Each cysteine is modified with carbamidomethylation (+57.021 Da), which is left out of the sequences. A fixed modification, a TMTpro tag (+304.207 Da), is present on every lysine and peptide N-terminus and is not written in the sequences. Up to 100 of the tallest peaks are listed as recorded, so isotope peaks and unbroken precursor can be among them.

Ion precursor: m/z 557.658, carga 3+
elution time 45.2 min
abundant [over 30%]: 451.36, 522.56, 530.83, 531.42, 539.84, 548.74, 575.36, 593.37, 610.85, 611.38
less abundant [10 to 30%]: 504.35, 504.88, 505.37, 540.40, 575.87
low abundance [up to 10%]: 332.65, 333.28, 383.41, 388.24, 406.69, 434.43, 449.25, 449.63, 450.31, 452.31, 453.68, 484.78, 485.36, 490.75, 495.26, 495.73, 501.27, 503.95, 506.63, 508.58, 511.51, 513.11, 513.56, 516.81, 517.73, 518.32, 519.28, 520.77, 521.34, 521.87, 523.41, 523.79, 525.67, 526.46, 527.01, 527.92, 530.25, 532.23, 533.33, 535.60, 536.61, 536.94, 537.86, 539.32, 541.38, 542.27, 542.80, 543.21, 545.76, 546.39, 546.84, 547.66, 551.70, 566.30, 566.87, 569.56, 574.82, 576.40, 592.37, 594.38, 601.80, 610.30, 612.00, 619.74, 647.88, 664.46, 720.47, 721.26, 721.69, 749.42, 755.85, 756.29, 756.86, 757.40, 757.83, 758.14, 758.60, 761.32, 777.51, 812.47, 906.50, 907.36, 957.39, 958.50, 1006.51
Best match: ATATAGETAAAK - 0.99
Formula: C59[13C]14H125N15[15N]4O24
Theoretical neutral mass: 1669.9496 Da
Explained intensity: 60%
Backbone bonds with an ion: 6 of 11
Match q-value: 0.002
Source protein: Transcriptional regulator, DeoR family (KY5_6161, A0A291QHI3)
Protein positions: 97-108
Cleavage: one end was not made by the enzyme
Explained peaks:
- 451.36: y1
- 452.31: y1 M+1
- 504.35: b8++ or y2-H2O
- 522.56: y2
- 523.41: y2 M+1
- 530.83: b9-H2O++
- 539.84: b9++
- 575.36: b10++ or y3-H2O
- 593.37: y3
- 594.38: y3 M+1
- 610.85: b11++
- 664.46: y4
- 720.47: b5
- 906.50: b7
- 907.36: b7 M+1

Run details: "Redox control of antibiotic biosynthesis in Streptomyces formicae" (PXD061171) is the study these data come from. Sampled organism(s): Streptomyces formicae. The proteins underwent trypsin digestion. Mass spectrometer Orbitrap Eclipse, fragmentation CID. Fragment m/z values are accurate only to about 0.5.